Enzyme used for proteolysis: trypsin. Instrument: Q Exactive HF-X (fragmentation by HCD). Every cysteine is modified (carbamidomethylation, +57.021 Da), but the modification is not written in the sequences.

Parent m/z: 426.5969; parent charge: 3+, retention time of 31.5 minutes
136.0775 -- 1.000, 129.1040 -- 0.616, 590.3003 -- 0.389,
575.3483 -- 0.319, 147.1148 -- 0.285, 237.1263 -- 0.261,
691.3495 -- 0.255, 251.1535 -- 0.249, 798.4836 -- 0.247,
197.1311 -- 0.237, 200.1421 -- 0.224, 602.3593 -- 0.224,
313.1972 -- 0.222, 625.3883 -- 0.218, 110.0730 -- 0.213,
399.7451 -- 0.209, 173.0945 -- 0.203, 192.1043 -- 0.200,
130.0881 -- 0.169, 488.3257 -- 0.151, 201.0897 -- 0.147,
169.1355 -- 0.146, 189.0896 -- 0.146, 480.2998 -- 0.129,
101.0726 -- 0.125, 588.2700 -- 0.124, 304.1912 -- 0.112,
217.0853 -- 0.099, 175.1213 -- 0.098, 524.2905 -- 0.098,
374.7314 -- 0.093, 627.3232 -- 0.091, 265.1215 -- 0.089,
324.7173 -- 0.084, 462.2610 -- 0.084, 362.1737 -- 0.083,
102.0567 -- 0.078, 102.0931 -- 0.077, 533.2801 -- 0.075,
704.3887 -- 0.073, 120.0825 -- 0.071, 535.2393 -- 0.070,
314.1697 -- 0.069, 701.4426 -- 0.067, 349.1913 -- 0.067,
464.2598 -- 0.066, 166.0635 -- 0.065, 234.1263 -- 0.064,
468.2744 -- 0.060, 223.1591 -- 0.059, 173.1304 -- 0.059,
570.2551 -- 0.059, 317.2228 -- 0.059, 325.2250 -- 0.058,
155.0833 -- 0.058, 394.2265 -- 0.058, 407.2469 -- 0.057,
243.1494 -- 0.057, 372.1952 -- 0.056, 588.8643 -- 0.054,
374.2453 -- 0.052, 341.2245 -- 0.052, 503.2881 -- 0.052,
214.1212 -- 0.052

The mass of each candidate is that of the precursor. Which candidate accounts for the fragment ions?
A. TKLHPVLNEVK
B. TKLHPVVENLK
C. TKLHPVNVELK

TKLHPVVENLK, choice B.

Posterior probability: 99%
Fragment ions: y1 147.1148, y3 374.2453, y4 503.2881, y5 602.3593, y7 798.4836, y7(2+) 399.7451, y8(2+) 468.2744, y10(2+) 588.8643, b4 480.2998, y1-H2O 129.1040, y1-NH3 130.0881, b3-H2O 325.2250, immonium E 102.0567, immonium H 110.0730